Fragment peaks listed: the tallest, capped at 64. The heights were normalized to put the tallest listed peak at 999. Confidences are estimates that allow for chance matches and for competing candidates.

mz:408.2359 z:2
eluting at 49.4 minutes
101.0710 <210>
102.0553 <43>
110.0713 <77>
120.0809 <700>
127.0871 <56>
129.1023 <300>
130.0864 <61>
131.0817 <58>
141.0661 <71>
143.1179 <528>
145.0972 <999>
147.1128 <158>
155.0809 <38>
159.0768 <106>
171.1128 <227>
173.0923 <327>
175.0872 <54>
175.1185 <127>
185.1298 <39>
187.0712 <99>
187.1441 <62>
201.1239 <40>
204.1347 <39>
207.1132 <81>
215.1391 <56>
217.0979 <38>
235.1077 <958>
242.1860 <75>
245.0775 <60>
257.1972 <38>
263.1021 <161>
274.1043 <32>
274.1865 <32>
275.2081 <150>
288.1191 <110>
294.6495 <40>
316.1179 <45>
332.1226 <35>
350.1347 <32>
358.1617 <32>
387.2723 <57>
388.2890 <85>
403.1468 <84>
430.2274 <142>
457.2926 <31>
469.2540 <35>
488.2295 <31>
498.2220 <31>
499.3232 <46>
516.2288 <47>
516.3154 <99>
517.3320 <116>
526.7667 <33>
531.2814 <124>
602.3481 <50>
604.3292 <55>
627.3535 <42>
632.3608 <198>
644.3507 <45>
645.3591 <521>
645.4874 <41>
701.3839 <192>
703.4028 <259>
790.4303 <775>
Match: AVEELVR
ID confidence: 98%
PTMs: none
Calculated mass: 814.4549 Da
Precursor neutral mass: 814.457 Da
Order not shown by the fragments: A1-V2
Assignments: 143.1179 (a2); 645.3591 (y5); 171.1128 (b2); 175.1185 (y1); 516.3154 (y4); 387.2723 (y3); 102.0553 (Imm-E); 627.3535 (y5-H2O); 274.1865 (y2)
Probably mixed in: TADFSADELKK, 3+, precursor 408.87. Ions: 147.1128 (y1); 173.0923 (b2); 275.2081 (y2); 288.1191 (b3); 388.2890 (y3); 517.3320 (y4); 632.3608 (y5); 703.4028 (y6); 790.4303 (y7)

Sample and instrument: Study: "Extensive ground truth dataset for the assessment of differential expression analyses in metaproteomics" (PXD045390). Digestion: trypsin. Instrument used: Orbitrap Exploris 480. Fragmentation used: HCD.